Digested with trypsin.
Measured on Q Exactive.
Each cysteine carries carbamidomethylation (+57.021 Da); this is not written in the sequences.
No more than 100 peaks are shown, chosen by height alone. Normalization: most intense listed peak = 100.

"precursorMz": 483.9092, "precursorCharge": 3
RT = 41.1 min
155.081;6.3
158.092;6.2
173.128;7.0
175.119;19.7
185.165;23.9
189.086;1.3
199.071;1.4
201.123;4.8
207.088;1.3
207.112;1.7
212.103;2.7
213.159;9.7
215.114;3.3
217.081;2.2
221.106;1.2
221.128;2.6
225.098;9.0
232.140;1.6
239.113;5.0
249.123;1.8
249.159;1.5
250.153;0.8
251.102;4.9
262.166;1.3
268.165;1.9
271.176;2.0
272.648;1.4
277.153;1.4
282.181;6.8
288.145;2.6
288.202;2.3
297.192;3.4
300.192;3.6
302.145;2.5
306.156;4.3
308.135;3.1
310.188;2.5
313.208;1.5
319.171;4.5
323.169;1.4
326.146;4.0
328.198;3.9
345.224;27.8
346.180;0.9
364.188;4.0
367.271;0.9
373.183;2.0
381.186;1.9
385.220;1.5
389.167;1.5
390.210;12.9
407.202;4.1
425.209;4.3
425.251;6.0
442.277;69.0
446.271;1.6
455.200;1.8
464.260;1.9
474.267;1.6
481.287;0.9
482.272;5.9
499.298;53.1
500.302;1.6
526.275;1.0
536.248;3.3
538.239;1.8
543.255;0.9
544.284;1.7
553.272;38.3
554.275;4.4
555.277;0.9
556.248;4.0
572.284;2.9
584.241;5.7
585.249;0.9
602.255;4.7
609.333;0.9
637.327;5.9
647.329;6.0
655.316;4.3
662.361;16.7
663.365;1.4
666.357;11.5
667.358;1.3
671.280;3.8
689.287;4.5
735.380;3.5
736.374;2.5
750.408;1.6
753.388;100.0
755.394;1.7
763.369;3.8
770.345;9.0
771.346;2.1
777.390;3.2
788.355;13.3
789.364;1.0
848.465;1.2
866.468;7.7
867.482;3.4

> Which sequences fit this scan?
VSHTFTDYGPGLR
Match probability: 0.99

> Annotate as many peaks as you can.
| m/z | ion |
|---|---|
| 175.119 | y1 +R |
| 288.202 | y2 +L |
| 345.224 | y3 +G |
| 442.277 | y4 +P |
| 499.298 | y5 +G |
| 250.153 | y5++ |
| 662.361 | y6 +Y |
| 777.390 | y7 +D |
| 425.209 | b4 |
| 572.284 | b5 +F |
| 788.355 | b7 +TD |
| 158.092 | y1-NH3 |
| 271.176 | y2-NH3 |
| 328.198 | y3-NH3 |
| 425.251 | y4-NH3 |
| 482.272 | y5-NH3 |
| 323.169 | y6-NH3++ |
| 306.156 | b3-H2O |
| 407.202 | b4-H2O |
| 655.316 | b6-H2O |
| 770.345 | b7-H2O |
| 544.284 | a5 |
| 155.081 | int GP |
| 189.086 | int TD-CO |
| 199.071 | int TD-H2O |
| 207.088 | int SH-H2O |
| 212.103 | int GPG |
| 217.081 | int TD |
| 221.128 | int TF-CO |
| 225.098 | int SH |
| 239.113 | int HT |
| 249.123 | int TF |
| 268.165 | int PGL |
| 308.135 | int SHT-H2O |
| 326.146 | int SHT |
| 500.302 | y5 isotope |
| 663.365 | y6 isotope |
| 771.346 | b7-H2O isotope |
| 789.364 | b7 isotope |

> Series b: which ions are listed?
b4, b5 and b7.